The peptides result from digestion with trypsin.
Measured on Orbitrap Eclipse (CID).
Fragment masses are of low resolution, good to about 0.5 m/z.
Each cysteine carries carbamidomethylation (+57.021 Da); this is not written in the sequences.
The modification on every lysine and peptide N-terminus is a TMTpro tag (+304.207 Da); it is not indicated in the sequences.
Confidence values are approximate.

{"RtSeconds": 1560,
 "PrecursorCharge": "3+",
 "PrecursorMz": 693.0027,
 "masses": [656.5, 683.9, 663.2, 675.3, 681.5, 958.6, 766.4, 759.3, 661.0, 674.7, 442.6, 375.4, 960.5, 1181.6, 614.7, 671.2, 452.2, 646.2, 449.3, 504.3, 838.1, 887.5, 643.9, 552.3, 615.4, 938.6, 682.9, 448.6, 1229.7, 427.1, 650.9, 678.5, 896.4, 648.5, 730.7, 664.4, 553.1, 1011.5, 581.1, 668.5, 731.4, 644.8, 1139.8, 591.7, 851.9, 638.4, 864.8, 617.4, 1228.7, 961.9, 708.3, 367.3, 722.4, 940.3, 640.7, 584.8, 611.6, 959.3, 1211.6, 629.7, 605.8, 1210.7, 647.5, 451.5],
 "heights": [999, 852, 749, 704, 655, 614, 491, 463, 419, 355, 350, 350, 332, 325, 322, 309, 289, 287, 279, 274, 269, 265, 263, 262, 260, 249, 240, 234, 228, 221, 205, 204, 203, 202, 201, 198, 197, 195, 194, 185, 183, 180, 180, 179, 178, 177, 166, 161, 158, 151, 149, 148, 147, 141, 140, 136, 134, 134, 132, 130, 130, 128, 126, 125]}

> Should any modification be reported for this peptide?
No modification to report.

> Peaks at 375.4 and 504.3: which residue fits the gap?
The gap comes to 128.9. The residue that fits is glutamate (E), residue mass 129.0.

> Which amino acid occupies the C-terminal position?
The residue is arginine (R).

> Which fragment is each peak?
375.4,y_3+
504.3,y_4+
617.4,y_5+
759.3,y_7+
1011.5,y_9+
656.5,y_12++
766.4,b_4+
938.6,b_6+
1181.6,b_8+
851.9,b_13++
887.5,b_14++
650.9,b_9-H2O++

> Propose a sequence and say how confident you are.
SMQDATQDHAALEAER
Estimated confidence: very high, 99%
Runners-up: none close

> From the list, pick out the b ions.
b4, b6, b8, b13 and b14.